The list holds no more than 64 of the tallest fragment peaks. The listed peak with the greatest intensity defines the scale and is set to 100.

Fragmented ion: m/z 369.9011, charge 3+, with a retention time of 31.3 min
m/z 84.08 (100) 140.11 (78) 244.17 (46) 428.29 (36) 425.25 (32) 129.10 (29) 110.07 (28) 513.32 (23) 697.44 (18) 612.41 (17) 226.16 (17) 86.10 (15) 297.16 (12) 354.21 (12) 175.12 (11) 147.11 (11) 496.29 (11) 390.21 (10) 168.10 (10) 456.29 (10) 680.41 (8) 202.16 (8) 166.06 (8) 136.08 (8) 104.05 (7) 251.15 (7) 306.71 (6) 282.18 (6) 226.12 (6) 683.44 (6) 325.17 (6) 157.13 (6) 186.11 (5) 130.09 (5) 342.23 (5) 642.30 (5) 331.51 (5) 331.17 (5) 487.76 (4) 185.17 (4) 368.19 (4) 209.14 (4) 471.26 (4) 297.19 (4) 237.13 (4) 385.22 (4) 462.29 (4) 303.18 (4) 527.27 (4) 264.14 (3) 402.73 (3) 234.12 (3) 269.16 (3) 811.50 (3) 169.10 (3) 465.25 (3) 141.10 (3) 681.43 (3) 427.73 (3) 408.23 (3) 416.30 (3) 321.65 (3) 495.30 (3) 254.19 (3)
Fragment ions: 84.08 = imm K-17, 129.10 = y1-18, 130.09 = y1-17, 147.11 = y1, 169.10 = b4-17^2, 226.12 = int(PAG), 226.16 = b2, 244.17 = y2, 297.16 = int(PAGA), 297.19 = b3, 306.71 = y4^2, 342.23 = y5^2, 354.21 = b4, 408.23 = b5-17, 425.25 = b5, 428.29 = y3, 496.29 = b6, 612.41 = y4, 680.41 = b7, 683.44 = y5
Potential peptides:
1) KPAGAAK[Propionyl]K[Propionyl]PK - probable
Theoretical neutral mass: 1106.6812 Da | Precursor error: +0.3 ppm | Share of listed intensity explained: 51% | Bond coverage: 8 of 9 | Observed mass: 1106.681 Da | Order not fixed by the main ion series: K1-P2

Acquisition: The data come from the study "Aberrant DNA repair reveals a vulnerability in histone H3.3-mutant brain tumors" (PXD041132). The biological source of the sample is Homo sapiens. Recorded for this sample: strain: U2OS; material: cells (histone gel bands from total extract). The peptides come from proteins digested with trypsin. Measured on Q Exactive HF (HCD).